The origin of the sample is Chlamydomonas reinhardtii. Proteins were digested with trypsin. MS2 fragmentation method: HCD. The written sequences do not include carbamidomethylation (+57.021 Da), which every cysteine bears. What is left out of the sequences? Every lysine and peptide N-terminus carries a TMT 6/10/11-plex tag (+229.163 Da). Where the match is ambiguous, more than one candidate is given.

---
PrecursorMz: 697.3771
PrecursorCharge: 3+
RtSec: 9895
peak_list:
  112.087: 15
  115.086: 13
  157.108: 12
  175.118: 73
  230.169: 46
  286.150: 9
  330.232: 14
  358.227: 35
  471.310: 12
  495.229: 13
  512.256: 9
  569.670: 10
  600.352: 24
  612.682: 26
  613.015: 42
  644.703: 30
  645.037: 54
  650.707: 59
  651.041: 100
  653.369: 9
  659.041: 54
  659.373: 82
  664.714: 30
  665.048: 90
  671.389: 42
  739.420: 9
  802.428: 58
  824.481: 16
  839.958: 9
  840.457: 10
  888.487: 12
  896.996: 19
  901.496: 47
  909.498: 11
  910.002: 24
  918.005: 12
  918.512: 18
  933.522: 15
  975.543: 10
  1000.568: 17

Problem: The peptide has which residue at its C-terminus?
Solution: The residue is arginine (R).

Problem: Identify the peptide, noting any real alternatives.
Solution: QLEAMVVPRPIS(ph)RER (confidence 99%)

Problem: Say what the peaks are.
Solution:
- R-NH3 immonium, 112.087
- y(1)-H2O, 157.108
- y(1), 175.118
- intact tag, 230.169
- y(2)-H2O, 286.150
- a(1), 330.232
- b(1), 358.227
- b(2), 471.310
- b(3), 600.352
- prec-H3PO4^3, 664.714
- b(4), 671.389
- y(6)-H3PO4, 739.420
- b(5), 802.428
- b(6), 901.496
- b(7), 1000.568

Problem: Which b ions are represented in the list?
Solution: b1, b2, b3, b4, b5, b6 and b7.

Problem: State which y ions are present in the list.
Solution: y1.

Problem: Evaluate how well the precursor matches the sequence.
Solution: Theoretical m/z 697.3763; mass error +1.2 ppm.

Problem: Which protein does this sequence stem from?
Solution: Uncharacterized protein (CHLRE_04g217914v5, A0A2K3DTF4), residues 1182 to 1196.